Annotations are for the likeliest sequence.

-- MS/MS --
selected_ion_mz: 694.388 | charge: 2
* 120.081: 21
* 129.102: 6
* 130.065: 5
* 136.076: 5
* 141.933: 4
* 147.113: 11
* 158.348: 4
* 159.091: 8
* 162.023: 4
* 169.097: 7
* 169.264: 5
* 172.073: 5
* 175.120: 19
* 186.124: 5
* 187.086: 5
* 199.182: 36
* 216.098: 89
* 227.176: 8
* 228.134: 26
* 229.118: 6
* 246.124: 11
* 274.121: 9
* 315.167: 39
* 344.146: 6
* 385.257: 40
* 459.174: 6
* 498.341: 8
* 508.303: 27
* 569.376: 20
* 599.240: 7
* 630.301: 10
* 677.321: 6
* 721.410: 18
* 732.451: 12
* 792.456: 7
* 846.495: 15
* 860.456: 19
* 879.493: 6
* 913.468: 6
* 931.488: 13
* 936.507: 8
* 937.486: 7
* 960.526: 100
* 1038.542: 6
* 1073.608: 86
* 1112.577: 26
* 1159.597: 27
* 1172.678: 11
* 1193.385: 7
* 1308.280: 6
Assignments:
ion	m/z
y1 +R	175.120
y3 +PL	385.257
y4 +L	498.341
y5 +A	569.376
y8 +NNY	960.526
y9 +L	1073.608
y10 +V	1172.678
b2 +TN	216.098
b3 +V	315.167
LN internal	228.134
Imm-Y	136.076
Call: TNVLNNYALPLR
Chance of being right: 99%
Chemical formula: C62H102N18O18; Bonds covered: 7 of 11; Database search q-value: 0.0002; Protein's organism: Trichoplusia ni; Measured neutral mass: 1386.761 Da; Order taken from the database: T1-N2, N5-Y7, P10-L11

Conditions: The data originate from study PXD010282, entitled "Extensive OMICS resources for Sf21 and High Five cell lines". Organisms in this study: Spodoptera frugiperda and Trichoplusia ni. Conditions of this sample: strain: High Five; material: cells; extract: tryptic peptides, high pH reversed-phase prefractionated; method: MaxQuant Andromeda peak list, HCD FTMS. Proteolysis was carried out with trypsin. Processing: isotope clusters collapsed and converted to charge 1; other peaks left as measured.